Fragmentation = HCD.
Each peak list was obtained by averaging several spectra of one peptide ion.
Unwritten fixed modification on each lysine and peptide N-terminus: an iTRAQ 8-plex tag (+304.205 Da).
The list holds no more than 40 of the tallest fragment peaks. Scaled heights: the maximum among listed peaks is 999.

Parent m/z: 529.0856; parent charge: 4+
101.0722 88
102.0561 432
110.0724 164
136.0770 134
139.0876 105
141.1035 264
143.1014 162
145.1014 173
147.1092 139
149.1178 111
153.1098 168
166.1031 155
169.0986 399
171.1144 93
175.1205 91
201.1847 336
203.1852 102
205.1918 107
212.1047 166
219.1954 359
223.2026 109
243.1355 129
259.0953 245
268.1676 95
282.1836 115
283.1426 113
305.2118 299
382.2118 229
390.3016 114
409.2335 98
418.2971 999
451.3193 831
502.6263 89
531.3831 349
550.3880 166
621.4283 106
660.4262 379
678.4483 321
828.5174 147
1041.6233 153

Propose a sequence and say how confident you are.
IIEPAVNPALIGAVK (high)

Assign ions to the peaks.
451.3193	y1
550.3880	y2
621.4283	y3
678.4483	y4
418.2971	b1
531.3831	b2
660.4262	b3
828.5174	b5
1041.6233	b7
390.3016	a1
141.1035	int. PA-CO
169.0986	int. PA
171.1144	int. AV
212.1047	int. NP
243.1355	int. IE
268.1676	int. PAV
282.1836	int. PAL
283.1426	int. NPA
382.2118	int. PAVN
102.0561	imm E
305.2118	tag ion